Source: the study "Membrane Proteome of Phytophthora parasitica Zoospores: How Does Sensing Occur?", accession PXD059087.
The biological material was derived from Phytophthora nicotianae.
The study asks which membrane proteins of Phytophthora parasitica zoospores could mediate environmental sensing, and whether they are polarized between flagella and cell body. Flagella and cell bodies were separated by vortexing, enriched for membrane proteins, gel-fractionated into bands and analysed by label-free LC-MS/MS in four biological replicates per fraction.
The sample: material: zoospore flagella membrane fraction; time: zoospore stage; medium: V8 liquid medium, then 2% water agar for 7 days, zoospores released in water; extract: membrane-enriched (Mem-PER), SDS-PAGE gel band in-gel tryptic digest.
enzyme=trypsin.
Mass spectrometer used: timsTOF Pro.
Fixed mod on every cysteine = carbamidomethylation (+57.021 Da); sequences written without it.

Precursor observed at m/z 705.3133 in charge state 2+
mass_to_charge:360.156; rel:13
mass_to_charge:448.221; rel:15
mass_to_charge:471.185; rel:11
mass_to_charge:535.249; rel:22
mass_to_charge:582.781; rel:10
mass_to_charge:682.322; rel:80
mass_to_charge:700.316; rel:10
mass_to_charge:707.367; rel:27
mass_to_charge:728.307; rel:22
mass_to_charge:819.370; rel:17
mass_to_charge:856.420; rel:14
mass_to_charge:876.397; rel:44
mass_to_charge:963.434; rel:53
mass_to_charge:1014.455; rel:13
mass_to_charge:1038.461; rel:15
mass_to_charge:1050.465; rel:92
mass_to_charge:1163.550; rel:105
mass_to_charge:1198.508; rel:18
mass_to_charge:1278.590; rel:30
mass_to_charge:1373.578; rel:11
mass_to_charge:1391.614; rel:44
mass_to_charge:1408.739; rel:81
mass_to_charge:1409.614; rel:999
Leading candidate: MDLSSGHFSASDR
Confidence: 99%
Next best: -
Mods: none
Molecular formula: C57H88N18O22S
Monoisotopic mass: 1408.6041 Da
Share of listed intensity explained: 86%
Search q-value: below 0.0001
Neutral mass: 1408.612 Da
Peak identities:
* 1409.614 = p
* 1163.550 = y11
* 1050.465 = y10
* 682.322 = y6
* 963.434 = y9
* 876.397 = y8
* 1278.590 = y12
* 728.307 = b7
* 535.249 = y5
* 819.370 = y7
* 448.221 = y4
* 360.156 = b3
* 700.316 = a7